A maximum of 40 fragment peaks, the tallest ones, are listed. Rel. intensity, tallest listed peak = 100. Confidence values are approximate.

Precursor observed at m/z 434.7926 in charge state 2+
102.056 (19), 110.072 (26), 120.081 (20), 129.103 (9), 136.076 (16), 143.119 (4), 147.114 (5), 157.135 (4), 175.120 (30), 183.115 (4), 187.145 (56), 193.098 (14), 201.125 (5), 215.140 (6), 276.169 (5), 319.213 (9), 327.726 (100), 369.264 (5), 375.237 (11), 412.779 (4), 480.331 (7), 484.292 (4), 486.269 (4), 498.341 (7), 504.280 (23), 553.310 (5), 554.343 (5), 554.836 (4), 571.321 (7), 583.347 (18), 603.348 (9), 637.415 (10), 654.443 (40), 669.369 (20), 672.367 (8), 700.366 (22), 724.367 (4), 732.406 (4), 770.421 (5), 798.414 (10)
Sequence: no peptide assigned

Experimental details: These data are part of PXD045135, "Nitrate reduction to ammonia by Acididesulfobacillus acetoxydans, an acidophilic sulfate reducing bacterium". Species sampled: Acididesulfobacillus acetoxydans. Sample conditions: strain: DSM 29876; material: cells; medium: anoxic basal medium with glycerol and yeast extract; time: mid-exponential phase; treatment: sulfate as electron acceptor (20 mM sulfate). Enzymatic digestion was performed using trypsin. Which instrument and fragmentation? Orbitrap Exploris 480 and HCD.